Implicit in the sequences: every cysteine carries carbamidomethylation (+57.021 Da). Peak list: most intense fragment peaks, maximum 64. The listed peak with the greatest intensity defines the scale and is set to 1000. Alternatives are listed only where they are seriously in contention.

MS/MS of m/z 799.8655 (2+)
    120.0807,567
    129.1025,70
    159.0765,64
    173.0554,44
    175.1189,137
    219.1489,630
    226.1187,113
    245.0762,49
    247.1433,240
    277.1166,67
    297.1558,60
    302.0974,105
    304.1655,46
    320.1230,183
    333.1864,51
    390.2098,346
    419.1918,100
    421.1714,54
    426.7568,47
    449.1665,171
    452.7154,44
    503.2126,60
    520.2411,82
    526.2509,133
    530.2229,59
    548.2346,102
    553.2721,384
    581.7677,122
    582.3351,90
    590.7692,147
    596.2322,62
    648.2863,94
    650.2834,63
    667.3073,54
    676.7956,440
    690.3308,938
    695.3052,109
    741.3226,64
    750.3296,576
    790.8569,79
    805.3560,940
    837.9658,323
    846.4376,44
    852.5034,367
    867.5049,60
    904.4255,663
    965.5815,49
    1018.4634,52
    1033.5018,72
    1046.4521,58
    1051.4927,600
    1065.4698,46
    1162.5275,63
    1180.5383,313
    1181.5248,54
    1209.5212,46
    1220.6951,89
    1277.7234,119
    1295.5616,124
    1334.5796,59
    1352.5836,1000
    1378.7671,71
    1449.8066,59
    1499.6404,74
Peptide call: VFGDEFVDHYGGTR
Reliability: 99%
Modifications: none; Mass error: +0.2 ppm; Intensity explained: 84%; Measured neutral mass: 1597.716 Da; Peptide ends: one end was not made by the enzyme
Assigned peaks:
m/z 175.1189: y1
m/z 333.1864: y3
m/z 390.2098: y4
m/z 553.2721: y5
m/z 690.3308: y6
m/z 805.3560: y7
m/z 904.4255: y8
m/z 452.7154: y8²⁺
m/z 1051.4927: y9
m/z 526.2509: y9²⁺
m/z 1180.5383: y10
m/z 590.7692: y10²⁺
m/z 1295.5616: y11
m/z 648.2863: y11²⁺
m/z 1352.5836: y12
m/z 676.7956: y12²⁺
m/z 1499.6404: y13
m/z 750.3296: y13²⁺
m/z 247.1433: b2
m/z 304.1655: b3
m/z 419.1918: b4
m/z 548.2346: b5
m/z 695.3052: b6
m/z 1046.4521: b9
m/z 1209.5212: b10
m/z 1162.5275: y10-H2O
m/z 581.7677: y10-H2O²⁺
m/z 1334.5796: y12-H2O
m/z 741.3226: y13-H2O²⁺
m/z 530.2229: b5-H2O
m/z 219.1489: a2
m/z 520.2411: a5
m/z 667.3073: a6
m/z 1018.4634: a9
m/z 1181.5248: a10
m/z 790.8569: precursor-H2O²⁺
m/z 159.0765: int(GT)
m/z 173.0554: int(GD)
m/z 245.0762: int(DE)
m/z 277.1166: int(EF)
m/z 302.0974: int(GDE)
m/z 320.1230: int(FGD)
m/z 449.1665: int(FGDE)
m/z 120.0807: F immonium

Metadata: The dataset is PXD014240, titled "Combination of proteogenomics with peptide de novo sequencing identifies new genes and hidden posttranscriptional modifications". The analysed material came from Sordaria macrospora. The proteins were cleaved with trypsin.